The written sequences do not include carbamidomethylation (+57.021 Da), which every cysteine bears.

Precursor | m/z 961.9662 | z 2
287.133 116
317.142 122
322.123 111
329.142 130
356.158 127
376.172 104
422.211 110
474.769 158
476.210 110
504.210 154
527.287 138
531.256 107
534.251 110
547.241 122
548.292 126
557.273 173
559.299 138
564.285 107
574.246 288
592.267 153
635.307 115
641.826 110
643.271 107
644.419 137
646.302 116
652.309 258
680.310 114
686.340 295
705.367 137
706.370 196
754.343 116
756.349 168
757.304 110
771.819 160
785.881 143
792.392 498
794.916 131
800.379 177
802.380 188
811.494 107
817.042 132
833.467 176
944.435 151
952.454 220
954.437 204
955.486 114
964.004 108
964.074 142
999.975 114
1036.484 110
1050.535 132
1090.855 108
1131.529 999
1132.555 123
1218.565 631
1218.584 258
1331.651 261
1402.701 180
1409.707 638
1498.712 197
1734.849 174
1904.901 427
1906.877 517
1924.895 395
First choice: STANFALSPSFFDDYLK [fairly confident, 90%]
Modifications: none; Formula: C90H127N19O28; Precursor error: +4.2 ppm; Explained intensity: 31%; Cleavages seen: 6 of 16; Precursor neutral mass: 1921.918 Da; Residues whose order the peaks leave open: S1-T2, A3-F5, P9-F11, F12-K17
Identified fragments:
800.38	y6
1131.53	y9
1218.57	y10
1331.65	y11
1402.70	y12
1734.85	y15
592.27	b6
705.37	b7
792.39	b8
635.31	y5-H2O
557.27	y9-H2O^2
356.16	b4-H2O
504.21	b5-NH3
287.13	internal TAN

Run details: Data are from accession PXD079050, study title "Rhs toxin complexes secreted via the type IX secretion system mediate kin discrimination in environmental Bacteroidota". Taxon: Chryseobacterium nematophagum. The protease here was trypsin. The instrument used was timsTOF HT.